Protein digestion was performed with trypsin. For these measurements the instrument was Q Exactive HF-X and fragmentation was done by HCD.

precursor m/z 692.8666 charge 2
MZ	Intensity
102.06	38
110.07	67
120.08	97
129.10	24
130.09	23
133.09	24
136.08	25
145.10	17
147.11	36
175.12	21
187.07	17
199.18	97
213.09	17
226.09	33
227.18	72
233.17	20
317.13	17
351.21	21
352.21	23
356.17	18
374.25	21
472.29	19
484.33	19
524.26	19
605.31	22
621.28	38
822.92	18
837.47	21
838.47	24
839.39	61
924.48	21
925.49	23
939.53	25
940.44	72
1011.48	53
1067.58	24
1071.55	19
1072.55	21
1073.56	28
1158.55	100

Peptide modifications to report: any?
Negative.

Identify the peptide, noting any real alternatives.
IIFATFASNMNR
Confidence in the match: confident, 99%

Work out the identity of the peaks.
175.12 y1
621.28 y5
839.39 y7
940.44 y8
1011.48 y9
1158.55 y10
227.18 b2
374.25 b3
199.18 a2
120.08 F immonium

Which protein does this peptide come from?
Ribonuclease J (rnj, A0AB35G180, Leuconostoc gelidum), residues 231 to 242; number of other genes with the same peptide: 1.

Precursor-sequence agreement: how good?
Using the theoretical m/z of 692.8557, one obtains an error of +15.7 ppm.